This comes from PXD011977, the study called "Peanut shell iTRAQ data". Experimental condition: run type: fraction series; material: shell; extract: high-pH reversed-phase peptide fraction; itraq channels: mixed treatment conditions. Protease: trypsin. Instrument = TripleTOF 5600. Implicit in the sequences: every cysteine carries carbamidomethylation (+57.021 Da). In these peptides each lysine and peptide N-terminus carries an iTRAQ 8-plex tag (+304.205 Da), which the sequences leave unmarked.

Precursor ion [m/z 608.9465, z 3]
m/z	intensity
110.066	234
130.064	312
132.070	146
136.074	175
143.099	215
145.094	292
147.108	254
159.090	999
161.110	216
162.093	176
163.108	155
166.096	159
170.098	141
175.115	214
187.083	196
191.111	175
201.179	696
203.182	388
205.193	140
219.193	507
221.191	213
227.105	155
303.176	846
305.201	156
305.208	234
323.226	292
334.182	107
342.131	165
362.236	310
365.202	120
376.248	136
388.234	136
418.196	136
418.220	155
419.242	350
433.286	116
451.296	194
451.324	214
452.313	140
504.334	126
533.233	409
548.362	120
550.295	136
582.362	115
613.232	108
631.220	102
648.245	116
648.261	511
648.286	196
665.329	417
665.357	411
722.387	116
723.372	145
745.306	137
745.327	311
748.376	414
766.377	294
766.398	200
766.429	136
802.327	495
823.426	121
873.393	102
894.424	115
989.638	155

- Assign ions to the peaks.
  303.176 (y2 +QR), 533.233 (y4 +DD), 648.261 (y5 +N[+0.9840]), 745.306 (y6 +P), 802.327 (y7 +G), 362.236 (b1 +G), 665.329 (b4 +TSD), 766.398 (b5 +T), 631.220 (y5-NH3), 748.376 (b5-H2O), 159.090 (imm. W)

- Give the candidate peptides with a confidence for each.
    GTSDTWAGPN[+0.9840]DDQR (0.99)

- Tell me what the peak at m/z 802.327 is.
  That peak, m/z 802.327, is y7: the last 7 residues (GPNDDQR), charge 1+.

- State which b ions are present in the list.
  b1, b4 and b5.

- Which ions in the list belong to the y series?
  y2, y4, y5, y6 and y7.